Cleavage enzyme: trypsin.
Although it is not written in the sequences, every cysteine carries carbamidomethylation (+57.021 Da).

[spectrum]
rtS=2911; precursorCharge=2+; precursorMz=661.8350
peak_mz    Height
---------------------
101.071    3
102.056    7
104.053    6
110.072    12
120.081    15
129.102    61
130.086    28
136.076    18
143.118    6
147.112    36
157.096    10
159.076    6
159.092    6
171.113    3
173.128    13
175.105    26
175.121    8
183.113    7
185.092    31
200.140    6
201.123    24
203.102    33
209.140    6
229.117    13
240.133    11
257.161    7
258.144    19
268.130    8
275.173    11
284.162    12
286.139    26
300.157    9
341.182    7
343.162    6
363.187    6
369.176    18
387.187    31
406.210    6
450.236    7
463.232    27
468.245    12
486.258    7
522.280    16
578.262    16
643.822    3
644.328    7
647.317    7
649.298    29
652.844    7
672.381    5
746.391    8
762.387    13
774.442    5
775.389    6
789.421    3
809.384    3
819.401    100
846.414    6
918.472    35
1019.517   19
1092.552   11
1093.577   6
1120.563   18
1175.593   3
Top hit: TTTTVGLADGMQK (confidence 99%)
Precursor mass error: +0.5 ppm
Bonds covered: 11 of 12
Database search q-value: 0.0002
Precursor neutral mass: 1321.655 Da
Order taken from the database: none
Assigned peaks:
819.401 → y8
129.102 → y1-H2O
147.112 → y1
918.472 → y9
203.102 → b2
387.187 → b4-H2O
185.092 → b2-H2O
649.298 → y6
130.086 → y1-NH3
463.232 → y4
175.105 → a2
286.139 → b3-H2O
201.123 → TV internal
258.144 → y2-NH3
1019.517 → y10
1120.563 → y11
578.262 → y5
173.128 → TV-CO internal
762.387 → y7
275.173 → y2
157.096 → VG internal
300.157 → LAD internal
486.258 → b5-H2O
257.161 → y2-H2O
183.113 → TV-H2O internal
406.210 → y3
143.118 → GL-CO internal
104.053 → M immonium
101.071 → Q immonium
171.113 → GL internal